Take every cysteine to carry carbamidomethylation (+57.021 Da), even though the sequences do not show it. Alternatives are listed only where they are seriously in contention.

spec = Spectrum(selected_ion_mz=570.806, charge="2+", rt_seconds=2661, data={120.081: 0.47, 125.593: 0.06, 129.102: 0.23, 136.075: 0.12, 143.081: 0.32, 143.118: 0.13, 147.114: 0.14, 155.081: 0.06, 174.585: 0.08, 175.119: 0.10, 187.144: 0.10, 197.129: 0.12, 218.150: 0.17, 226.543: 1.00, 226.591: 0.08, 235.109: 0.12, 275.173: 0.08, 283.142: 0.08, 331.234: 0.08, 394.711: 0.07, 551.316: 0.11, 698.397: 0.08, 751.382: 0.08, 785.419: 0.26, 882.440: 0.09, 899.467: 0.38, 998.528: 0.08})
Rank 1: AAVNSFGYIAK 99%
Mods: none
Theoretical neutral mass: 1139.5975 Da
Backbone bonds with an ion: 7 of 10
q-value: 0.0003
Neutral mass: 1139.597 Da
Order not shown by the fragments: S5-F6, G7-Y8
Fragment assignments:
120.081  F immonium
129.102  y1-H2O
136.075  Y immonium
143.081  b2
147.114  y1
218.150  y2
235.109  SF internal
331.234  y3
551.316  y5
785.419  y7
882.440  y8-NH3
899.467  y8
998.528  y9

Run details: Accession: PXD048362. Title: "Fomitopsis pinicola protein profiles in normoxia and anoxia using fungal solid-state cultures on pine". Taxonomy: Fomitopsis pinicola. Digestion enzyme: trypsin. For these measurements the instrument was Orbitrap Exploris 480.